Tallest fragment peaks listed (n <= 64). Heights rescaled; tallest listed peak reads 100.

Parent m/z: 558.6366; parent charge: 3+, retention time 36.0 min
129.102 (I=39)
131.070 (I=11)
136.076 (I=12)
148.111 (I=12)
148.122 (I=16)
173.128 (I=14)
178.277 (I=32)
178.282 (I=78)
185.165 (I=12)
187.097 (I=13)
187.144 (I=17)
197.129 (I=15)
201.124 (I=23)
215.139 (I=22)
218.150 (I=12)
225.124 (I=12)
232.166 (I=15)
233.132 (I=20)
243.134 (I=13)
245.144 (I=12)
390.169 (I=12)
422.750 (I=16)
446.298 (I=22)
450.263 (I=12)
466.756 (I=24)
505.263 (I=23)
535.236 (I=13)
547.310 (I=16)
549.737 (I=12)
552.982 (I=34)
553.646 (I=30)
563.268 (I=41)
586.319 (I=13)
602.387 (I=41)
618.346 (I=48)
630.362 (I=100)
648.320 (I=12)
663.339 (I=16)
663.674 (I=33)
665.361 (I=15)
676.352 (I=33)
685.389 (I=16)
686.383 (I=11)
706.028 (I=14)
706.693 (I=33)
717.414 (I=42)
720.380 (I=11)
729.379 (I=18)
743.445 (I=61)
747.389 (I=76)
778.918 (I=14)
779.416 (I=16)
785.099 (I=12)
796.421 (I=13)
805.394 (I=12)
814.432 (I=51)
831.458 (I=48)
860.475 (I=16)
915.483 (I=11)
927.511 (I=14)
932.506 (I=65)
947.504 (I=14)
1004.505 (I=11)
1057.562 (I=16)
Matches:
  LKEQDLSIELTDAAK - 90%
Mods: none
Calculated monoisotopic mass: 1672.8883 Da
Precursor error: -0.2 ppm
Share of listed intensity explained: 22%
Source protein: Negative regulator of genetic competence ClpC/MecB (clpC, P37571)
Location: 734-748
Protein's organism: Bacillus subtilis
Precursor neutral mass: 1672.888 Da
Stretches of unproven order: L1-L6, T11-A13, A14-K15
Explained peaks: 218.150 y2, 505.263 y5, 618.346 y6, 747.389 y7, 860.475 y8, 947.504 y9, 814.432 b7, 927.511 b8, 129.102 y1-H2O, 201.124 y2-NH3, 729.379 y7-H2O, 796.421 b7-H2O

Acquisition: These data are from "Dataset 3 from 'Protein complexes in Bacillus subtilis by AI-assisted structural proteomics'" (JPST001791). The sample material stems from Bacillus subtilis subsp. subtilis str. 168. In-cell crosslinking mass spectrometry with the cleavable crosslinker DSSO was used to map protein-protein interactions in Bacillus subtilis. For this dataset the soluble proteome of crosslinked cells was separated by protein size exclusion chromatography into pools, each digested, with crosslinked peptides enriched and fractionated by cation exchange and peptide size exclusion chromatography before LC-MS; results were used to validate AlphaFold-Multimer models. Sample details: strain: 168; material: cells, soluble proteome; treatment: in-cell crosslinking with DSSO; extract: crosslinked peptides enriched by cation exchange and size exclusion chromatography. enzyme=trypsin. Tandem mass spectra were obtained on Orbitrap Fusion Lumos.